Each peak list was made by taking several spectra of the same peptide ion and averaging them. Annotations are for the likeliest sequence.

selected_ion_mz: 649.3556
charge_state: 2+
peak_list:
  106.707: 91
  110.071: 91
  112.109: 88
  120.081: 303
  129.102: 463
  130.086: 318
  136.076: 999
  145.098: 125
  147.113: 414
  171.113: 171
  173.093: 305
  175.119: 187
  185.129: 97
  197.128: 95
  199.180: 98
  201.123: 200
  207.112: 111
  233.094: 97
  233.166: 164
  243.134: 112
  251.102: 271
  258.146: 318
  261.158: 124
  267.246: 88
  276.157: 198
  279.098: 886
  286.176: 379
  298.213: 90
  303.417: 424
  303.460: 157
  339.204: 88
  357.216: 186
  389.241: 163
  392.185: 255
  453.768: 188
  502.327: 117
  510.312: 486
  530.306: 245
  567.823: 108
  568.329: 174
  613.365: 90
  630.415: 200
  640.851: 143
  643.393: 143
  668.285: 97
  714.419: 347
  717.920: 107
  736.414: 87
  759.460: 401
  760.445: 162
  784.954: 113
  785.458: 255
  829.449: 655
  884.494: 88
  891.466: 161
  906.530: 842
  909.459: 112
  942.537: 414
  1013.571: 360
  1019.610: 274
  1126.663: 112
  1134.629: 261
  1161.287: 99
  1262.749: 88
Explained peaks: 147.11 = y1+, 276.16 = y2+, 389.24 = y3+, 502.33 = y4+, 630.42 = y5+, 759.46 = y6+, 906.53 = y7+, 453.77 = y7++, 1019.61 = y8+, 510.31 = y8++, 1134.63 = y9+, 567.82 = y9++, 279.10 = b2+, 392.19 = b3+, 668.29 = b5+, 909.46 = b7+, 129.10 = y1-H2O+, 130.09 = y1-NH3+, 258.15 = y2-H2O+, 891.47 = b7-H2O+, 251.10 = a2+, 640.85 = precursor-NH3++, 233.17 = internal IF-CO, 243.13 = internal IE, 261.16 = internal IF, 120.08 = imm(F), 136.08 = imm(Y)
Best match: YDIFEKLIEK (confidence 99%)
Share of listed intensity explained: 56% | Protein: Ribonucleoside-diphosphate reductase 1 subunit beta (nrdB, P69924) | Residues: 34-43 | Residues the ladder does not order: none

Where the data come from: The sample was obtained from Escherichia coli. Method used for fragmentation: HCD.